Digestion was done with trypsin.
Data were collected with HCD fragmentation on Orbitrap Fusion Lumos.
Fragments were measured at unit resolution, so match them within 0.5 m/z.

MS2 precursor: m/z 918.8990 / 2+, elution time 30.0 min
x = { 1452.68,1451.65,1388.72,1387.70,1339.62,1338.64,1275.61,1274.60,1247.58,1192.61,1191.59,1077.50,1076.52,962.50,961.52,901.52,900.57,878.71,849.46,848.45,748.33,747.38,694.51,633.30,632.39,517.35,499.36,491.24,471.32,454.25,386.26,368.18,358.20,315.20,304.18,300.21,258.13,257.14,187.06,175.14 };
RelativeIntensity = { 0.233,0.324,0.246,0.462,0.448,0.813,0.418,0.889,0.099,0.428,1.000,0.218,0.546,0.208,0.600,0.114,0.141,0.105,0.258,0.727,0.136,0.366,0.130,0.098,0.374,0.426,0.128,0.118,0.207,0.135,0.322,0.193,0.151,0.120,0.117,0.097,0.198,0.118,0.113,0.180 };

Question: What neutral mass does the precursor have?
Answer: Applying (m/z − 1.00728) × 2 yields 1835.783 Da.

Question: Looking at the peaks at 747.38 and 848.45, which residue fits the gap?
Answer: The residue matching the gap of 101.07 is threonine (T), residue mass 101.05.

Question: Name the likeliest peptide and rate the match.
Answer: AGAGEIM(+15.99)DDLTDDNVER
Posterior probability: 0.99
Close rivals: none

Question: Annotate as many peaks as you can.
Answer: y1 (175.14), b4 (257.14), y2 (304.18), a5 (358.20), b5-H2O (368.18), b5 (386.26), a6 (471.32), b6 (499.36), y4 (517.35), y5 (632.39), y5 M+1 (633.30), y6 (747.38), y6 M+1 (748.33), y7 (848.45), y7 M+1 (849.46), y8 (961.52), y8 M+1 (962.50), y9 (1076.52), y9 M+1 (1077.50), y10 (1191.59), y10 M+1 (1192.61), y11 (1338.64), y11 M+1 (1339.62), y12 (1451.65), y12 M+1 (1452.68)

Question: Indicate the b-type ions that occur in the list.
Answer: b4, b5 and b6.

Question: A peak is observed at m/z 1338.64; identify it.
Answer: The peak at m/z 1338.64 belongs to y11, i.e. the last 11 residues (MDDLTDDNVER), charge 1+.

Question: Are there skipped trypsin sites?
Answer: Zero missed sites.

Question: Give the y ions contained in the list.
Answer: y1, y2, y4, y5, y6, y7, y8, y9, y10, y11 and y12.